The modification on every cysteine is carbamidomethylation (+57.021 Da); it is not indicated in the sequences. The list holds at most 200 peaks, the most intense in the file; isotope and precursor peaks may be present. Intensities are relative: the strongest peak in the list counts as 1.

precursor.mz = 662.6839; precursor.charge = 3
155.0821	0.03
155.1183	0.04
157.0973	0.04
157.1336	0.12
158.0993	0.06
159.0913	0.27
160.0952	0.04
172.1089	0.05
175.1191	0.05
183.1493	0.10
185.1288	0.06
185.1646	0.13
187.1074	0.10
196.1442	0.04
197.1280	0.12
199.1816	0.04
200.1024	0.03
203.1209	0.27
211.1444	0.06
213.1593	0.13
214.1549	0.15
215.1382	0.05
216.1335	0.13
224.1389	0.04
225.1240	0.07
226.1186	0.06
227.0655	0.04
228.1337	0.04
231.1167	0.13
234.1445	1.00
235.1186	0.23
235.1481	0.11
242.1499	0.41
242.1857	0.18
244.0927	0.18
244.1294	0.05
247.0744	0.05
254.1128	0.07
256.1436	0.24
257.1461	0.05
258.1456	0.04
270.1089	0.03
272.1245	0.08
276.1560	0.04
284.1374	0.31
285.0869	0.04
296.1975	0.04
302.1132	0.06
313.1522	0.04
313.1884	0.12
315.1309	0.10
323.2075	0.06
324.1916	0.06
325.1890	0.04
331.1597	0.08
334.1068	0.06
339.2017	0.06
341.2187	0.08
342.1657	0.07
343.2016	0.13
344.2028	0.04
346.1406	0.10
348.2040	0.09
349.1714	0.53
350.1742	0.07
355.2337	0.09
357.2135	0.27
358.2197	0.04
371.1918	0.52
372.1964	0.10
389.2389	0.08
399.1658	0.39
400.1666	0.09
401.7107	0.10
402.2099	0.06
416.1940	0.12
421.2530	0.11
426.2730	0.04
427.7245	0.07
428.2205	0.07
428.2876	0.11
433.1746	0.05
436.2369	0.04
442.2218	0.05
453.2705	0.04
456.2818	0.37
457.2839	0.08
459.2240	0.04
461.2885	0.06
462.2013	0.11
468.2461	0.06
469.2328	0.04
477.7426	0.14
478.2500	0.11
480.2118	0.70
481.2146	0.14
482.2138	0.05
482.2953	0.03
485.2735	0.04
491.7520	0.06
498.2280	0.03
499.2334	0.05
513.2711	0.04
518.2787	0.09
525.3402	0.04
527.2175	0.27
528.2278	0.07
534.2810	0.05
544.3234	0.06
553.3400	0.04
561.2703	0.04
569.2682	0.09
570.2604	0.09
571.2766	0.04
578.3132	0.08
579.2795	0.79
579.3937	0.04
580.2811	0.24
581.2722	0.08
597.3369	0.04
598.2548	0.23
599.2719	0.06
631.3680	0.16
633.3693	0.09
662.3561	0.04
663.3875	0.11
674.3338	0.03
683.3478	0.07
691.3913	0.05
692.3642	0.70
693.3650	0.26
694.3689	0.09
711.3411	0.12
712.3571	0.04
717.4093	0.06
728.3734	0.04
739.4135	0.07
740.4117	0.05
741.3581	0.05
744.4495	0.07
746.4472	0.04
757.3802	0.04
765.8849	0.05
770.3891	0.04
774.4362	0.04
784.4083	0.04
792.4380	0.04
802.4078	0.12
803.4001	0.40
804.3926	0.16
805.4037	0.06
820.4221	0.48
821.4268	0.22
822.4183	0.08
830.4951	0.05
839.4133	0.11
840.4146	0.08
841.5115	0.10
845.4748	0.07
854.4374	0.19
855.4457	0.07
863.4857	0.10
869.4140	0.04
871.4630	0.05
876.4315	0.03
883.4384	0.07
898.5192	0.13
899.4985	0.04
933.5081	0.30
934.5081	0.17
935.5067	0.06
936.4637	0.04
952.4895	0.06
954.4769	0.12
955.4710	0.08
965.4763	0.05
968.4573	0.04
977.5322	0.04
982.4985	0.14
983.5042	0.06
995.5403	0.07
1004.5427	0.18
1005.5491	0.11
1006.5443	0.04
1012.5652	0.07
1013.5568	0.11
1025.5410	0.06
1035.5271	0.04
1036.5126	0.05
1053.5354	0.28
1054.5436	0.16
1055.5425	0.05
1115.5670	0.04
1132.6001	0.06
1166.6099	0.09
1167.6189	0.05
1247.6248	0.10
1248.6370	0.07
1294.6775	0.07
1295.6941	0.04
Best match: LKDVPWDQALQIVMDSK
Confidence: very high
Mods: none | Elemental formula: C89H144N22O27S | Theoretical neutral mass: 1985.0292 Da | Precursor mass error: +0.3 ppm | Matched intensity: 63% | Cleavages seen: 13 of 16 | Protein match: Pili assembly protein PilQ (pilQ, Q1LI86) | Residues: 318-334 | Observed mass: 1985.030 Da
Peak labels: 234.14 (y2) | 349.17 (y3) | 480.21 (y4) | 579.28 (y5) | 692.36 (y6) | 820.42 (y7) | 933.51 (y8) | 1004.54 (y9) | 1132.60 (y10) | 1247.62 (y11) | 765.88 (y13(2+)) | 242.19 (b2) | 357.21 (b3) | 456.28 (b4) | 739.41 (b6) | 854.44 (b7) | 427.72 (b7(2+)) | 982.50 (b8) | 491.75 (b8(2+)) | 1053.54 (b9) | 1166.61 (b10) | 1294.68 (b11) | 216.13 (y2-18) | 331.16 (y3-18) | 462.20 (y4-18) | 561.27 (y5-18) | 802.41 (y7-18) | 803.40 (y7-17) | 401.71 (y7-18(2+)) | 1115.57 (y10-17) | 339.20 (b3-18) | 965.48 (b8-17) | 1035.53 (b9-18) | 1036.51 (b9-17) | 428.29 (a4) | 1025.54 (a9) | 157.13 (internal AL-28) | 172.11 (internal QA-28) | 185.13 (internal AL) | 185.16 (internal IV-28) | 197.13 (internal VP) | 200.10 (internal QA) | 213.16 (internal IV) | 214.15 (internal LQ-28) | 242.15 (internal LQ) | 244.09 (internal DQ) | 244.13 (internal KD) | 247.07 (internal MD) | 256.14 (internal PW-28) | 284.14 (internal PW) | 302.11 (internal WD) | 313.19 (internal QAL) | 315.13 (internal DQA) | 334.11 (internal MDS) | 341.22 (internal QIV) | 344.20 (internal IVM) | 346.14 (internal VMD) | 355.23 (internal LQI) | 399.17 (internal PWD) | 426.27 (internal ALQI) | 433.17 (internal VMDS) | 459.22 (internal IVMD) | 711.34 (internal PWDQAL) | 159.09 (imm W) | 160.10 (imm W 13C) | 235.15 (y2 13C) | 257.15 (internal PW-28 13C) | 350.17 (y3 13C) | 358.22 (b3 13C) | 400.17 (internal PWD 13C) | 402.21 (y7-18(2+) 13C) | 457.28 (b4 13C) | 481.21 (y4 13C) | 482.21 (y4 13C2) | 580.28 (y5 13C) | 693.37 (y6 13C) | 694.37 (y6 13C2) | 740.41 (b6 13C) | 821.43 (y7 13C) | 855.45 (b7 13C) | 934.51 (y8 13C) | 935.51 (y8 13C2) | 983.50 (b8 13C) | 1005.55 (y9 13C) | 1006.54 (y9 13C2) | 1054.54 (b9 13C) | 1055.54 (b9 13C2) | 1167.62 (b10 13C) | 1248.64 (y11 13C)
Further peaks fit a co-eluting peptide: MVPHLITALNGPLLELEK [z=3] - 231.12 (b2) | 276.16 (y2) | 389.24 (y3) | 518.28 (y4) | 578.31 (b5) | 631.37 (y5) | 691.39 (b6) | 744.45 (y6) | 792.44 (b7) | 863.49 (b8) | 898.52 (y8) | 1012.57 (y9)

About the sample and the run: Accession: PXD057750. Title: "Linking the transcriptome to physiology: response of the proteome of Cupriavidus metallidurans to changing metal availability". Sample: Cupriavidus metallidurans CH34. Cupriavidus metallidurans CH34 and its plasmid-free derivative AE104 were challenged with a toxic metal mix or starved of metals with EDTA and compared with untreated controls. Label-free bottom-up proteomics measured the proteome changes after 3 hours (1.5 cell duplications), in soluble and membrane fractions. Conditions of this sample: medium: Tris-buffered mineral salt medium with sodium gluconate. The protease here was trypsin. MS2 spectra: HCD, acquired on Orbitrap Exploris 480.